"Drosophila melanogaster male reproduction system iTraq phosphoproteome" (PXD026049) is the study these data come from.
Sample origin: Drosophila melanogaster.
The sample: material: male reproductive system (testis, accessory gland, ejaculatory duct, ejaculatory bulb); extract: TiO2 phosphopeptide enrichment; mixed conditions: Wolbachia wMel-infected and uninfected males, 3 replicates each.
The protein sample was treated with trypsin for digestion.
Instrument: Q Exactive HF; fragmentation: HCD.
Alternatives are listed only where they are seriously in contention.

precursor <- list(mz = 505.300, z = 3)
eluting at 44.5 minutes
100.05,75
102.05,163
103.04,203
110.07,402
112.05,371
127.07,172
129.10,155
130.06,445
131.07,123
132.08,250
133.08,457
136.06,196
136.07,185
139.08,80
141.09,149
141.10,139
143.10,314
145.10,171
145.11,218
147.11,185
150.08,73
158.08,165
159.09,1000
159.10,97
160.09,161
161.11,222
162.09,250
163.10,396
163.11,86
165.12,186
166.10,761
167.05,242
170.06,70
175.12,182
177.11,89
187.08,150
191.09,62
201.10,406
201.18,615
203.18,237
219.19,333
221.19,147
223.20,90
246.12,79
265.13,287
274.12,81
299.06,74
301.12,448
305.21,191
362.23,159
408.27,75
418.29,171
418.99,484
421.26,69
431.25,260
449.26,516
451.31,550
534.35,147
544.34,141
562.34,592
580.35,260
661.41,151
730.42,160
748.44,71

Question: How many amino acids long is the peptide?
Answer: The peptide is 8 residues long.

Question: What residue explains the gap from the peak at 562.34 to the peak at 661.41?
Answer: That is a gap of 99.07, so it matches valine (V) (residue mass 99.07).

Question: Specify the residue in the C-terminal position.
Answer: The residue is lysine (K).

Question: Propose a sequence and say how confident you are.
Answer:
#1 [iTRAQ8plex]-GSIVSWEK[iTRAQ8plex]: very strong

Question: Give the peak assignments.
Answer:
- 451.31: y1+ +K[iTRAQ8plex]
- 580.35: y2+ +E
- 362.23: b1+ +[iTRAQ8plex]-G
- 449.26: b2+ +S
- 562.34: b3+ +I
- 661.41: b4+ +V
- 748.44: b5+ +S
- 431.25: b2-H2O+
- 544.34: b3-H2O+
- 730.42: b5-H2O+
- 421.26: a2+
- 534.35: a3+
- 102.05: imm E
- 159.09: imm W
- 305.21: intact tag

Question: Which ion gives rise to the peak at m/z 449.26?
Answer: m/z 449.26 = b2+; the first 2 residues (GS), charge 1+.

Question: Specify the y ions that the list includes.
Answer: y1 and y2.

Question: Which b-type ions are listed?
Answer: b1, b2, b3, b4 and b5.